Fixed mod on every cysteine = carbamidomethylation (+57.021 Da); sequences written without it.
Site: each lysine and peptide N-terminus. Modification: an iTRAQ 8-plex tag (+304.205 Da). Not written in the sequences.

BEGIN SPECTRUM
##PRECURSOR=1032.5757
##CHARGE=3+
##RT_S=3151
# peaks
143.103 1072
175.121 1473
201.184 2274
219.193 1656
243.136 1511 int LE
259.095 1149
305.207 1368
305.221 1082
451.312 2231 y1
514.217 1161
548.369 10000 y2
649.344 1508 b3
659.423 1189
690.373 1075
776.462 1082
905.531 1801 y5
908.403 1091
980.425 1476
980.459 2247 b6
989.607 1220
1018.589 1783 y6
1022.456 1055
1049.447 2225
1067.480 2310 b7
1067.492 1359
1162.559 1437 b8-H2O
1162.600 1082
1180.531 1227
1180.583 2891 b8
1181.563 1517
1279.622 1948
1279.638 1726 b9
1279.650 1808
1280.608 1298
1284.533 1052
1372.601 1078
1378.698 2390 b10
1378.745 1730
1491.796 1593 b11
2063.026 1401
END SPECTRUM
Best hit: TQDSEDSLVVLESGEALLEVEPK
Confidence in the match: 0.99
Runners-up: -
Share of listed intensity explained: 47%; Backbone bonds with an ion: 11 of 22; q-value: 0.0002; From protein: Isomerase (Ahy_A02g006096, A0A445E971); Protein positions: 455-477

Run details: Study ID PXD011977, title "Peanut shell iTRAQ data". The sample originates from Arachis hypogaea. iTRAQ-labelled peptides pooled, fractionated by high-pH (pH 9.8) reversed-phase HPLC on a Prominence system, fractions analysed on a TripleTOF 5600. Recorded for this sample: run type: fraction series; material: shell; extract: high-pH reversed-phase peptide fraction; itraq channels: mixed treatment conditions. Proteolytic enzyme: trypsin. What were the spectra measured on? TripleTOF 5600.